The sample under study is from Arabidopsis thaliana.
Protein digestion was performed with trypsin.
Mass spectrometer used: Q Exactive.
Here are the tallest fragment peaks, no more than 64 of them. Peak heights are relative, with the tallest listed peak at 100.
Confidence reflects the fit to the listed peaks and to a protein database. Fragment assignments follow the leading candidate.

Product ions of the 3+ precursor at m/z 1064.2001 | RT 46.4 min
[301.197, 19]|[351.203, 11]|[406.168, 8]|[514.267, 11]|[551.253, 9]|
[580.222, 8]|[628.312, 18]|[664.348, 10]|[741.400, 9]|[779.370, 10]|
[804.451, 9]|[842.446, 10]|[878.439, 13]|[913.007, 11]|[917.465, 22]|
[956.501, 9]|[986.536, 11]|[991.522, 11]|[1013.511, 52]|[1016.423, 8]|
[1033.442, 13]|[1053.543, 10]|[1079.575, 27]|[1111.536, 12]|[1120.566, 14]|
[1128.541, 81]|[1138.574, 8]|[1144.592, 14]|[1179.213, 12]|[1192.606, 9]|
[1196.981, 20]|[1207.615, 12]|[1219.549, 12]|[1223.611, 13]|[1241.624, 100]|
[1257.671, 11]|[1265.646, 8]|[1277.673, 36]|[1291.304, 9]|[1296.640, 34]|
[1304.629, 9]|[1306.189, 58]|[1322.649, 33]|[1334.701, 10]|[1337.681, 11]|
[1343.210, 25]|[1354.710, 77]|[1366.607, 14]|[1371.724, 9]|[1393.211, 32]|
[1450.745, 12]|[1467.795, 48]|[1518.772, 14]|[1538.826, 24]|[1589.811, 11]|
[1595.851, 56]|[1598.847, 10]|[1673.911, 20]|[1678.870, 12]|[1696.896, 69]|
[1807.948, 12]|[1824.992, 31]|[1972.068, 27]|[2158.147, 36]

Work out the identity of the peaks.
- 1241.62: y11
- 1128.54: y10
- 1354.71: y12
- 1696.90: y16
- 1306.19: y24(2+)
- 1595.85: y15
- 1013.51: y9
- 1467.80: y13
- 1277.67: y23(2+)
- 2158.15: y19
- 1393.21: y25(2+)
- 1824.99: y17
- 1972.07: y18
- 1079.58: y19(2+)
- 1538.83: y14
- 628.31: y5
- 1366.61: b12
- 1223.61: y11-H2O
- 1033.44: b10
- 913.01: y17(2+)
- 986.54: y18(2+)
- 1337.68: y12-NH3
- 514.27: y4
- 351.20: y3
- 842.45: y7
- 741.40: y6
- 580.22: b5
- 1016.42: b10-NH3

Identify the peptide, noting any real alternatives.
YGANC[Propionamide]GPEAVWFKTGALLLDGNTLNYFGK, probable, 90%

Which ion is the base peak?
mz=1241.624; ion=y11; description=the last 11 residues (LDGNTLNYFGK), charge 1+

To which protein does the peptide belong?
Chlorophyll a-b binding protein CP26, chloroplastic (LHCB5, Q9XF89), residues 137 to 165; number of other genes with the same peptide: 2.